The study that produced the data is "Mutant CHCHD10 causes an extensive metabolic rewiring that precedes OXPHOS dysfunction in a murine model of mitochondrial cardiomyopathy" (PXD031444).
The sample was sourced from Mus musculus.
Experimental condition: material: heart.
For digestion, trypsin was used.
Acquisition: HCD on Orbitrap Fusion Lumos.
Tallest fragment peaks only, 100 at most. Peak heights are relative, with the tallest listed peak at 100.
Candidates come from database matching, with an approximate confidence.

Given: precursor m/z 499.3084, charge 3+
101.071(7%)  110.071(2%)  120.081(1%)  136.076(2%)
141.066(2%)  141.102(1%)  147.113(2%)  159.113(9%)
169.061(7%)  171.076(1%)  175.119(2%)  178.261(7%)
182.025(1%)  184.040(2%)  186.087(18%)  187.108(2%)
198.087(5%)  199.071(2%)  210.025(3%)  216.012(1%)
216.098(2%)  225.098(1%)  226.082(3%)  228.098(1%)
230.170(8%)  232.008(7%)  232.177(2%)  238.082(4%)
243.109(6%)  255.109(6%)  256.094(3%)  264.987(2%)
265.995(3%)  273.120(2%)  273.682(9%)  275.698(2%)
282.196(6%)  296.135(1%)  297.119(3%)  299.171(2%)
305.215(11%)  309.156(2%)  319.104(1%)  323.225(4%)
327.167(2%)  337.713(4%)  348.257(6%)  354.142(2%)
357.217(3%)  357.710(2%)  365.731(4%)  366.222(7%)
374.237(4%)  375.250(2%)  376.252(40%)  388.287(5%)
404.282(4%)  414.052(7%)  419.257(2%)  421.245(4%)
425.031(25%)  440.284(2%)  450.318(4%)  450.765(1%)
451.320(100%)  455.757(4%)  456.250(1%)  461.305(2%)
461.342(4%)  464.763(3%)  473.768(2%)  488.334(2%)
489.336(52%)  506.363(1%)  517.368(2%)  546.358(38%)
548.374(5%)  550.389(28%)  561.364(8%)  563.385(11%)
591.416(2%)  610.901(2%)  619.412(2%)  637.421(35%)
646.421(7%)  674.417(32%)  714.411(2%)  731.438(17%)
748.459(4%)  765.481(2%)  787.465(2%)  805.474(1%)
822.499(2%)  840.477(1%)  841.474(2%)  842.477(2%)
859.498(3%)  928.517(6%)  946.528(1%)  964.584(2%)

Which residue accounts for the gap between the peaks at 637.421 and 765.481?
A gap of 128.060 fits glutamine (Q), residue mass 128.059.

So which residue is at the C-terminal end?
Lysine, K.

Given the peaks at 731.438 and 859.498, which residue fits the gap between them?
Subtraction gives 128.060, which matches the residue mass of glutamine (Q) (128.059).

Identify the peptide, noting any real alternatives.
[TMTpro]-ALGQGQSVK[TMTpro], 0.99

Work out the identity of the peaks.
y1 (451.32); y2 (550.39); y2++ (275.70); y3 (637.42); y4 (765.48); y5 (822.50); b1 (376.25); b2 (489.34); b3 (546.36); b4 (674.42); b5 (731.44); b6 (859.50); b7 (946.53); y3-H2O (619.41); y4-NH3 (748.46); y4-H2O++ (374.24); y5-NH3 (805.47); b5-NH3 (714.41); b6-NH3 (842.48); b7-H2O (928.52); a1 (348.26); a2 (461.34); a4 (646.42); SV-CO internal (159.11); GQ internal (186.09); SV internal (187.11); QS-H2O internal (198.09); QS internal (216.10); GQG internal (243.11); GQS-H2O internal (255.11); GQS internal (273.12); LGQ internal (299.17); immonium Q (101.07); whole tag (305.22)